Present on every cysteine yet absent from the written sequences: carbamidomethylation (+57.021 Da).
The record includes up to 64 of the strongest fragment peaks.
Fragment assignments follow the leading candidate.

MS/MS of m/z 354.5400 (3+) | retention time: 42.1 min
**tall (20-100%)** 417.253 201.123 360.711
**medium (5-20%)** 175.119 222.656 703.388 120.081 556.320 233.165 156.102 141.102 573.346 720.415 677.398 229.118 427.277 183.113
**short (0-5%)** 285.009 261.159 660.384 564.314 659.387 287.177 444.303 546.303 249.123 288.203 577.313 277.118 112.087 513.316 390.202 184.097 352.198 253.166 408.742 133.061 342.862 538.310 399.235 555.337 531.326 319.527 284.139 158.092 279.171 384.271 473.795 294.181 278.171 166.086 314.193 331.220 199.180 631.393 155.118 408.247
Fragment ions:
m/z 175.119: y1+
m/z 331.220: y2+
m/z 444.303: y3+
m/z 222.656: y3++
m/z 573.346: y4+
m/z 287.177: y4++
m/z 720.415: y5+
m/z 360.711: y5++
m/z 417.253: y6++
m/z 473.795: y7++
m/z 229.118: b2+
m/z 158.092: y1-NH3+
m/z 314.193: y2-NH3+
m/z 427.277: y3-NH3+
m/z 555.337: y4-H2O+
m/z 556.320: y4-NH3+
m/z 278.171: y4-H2O++
m/z 703.388: y5-NH3+
m/z 352.198: y5-NH3++
m/z 408.247: y6-H2O++
m/z 408.742: y6-NH3++
m/z 201.123: a2+
m/z 233.165: internal IF-CO
m/z 249.123: internal FE-CO
m/z 261.159: internal IF
m/z 277.118: internal FE
m/z 390.202: internal IFE
m/z 399.235: internal ELR
m/z 546.303: internal FELR
m/z 112.087: imm. R-NH3
m/z 120.081: imm. F
Matches:
1) DIIFELRR (0.99)
Modifications: none
Chemical formula: C48H80N14O13
Theoretical neutral mass: 1060.6029 Da

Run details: Material from Homo sapiens was analysed. Proteins were digested with trypsin. Note that fragmentation was by HCD.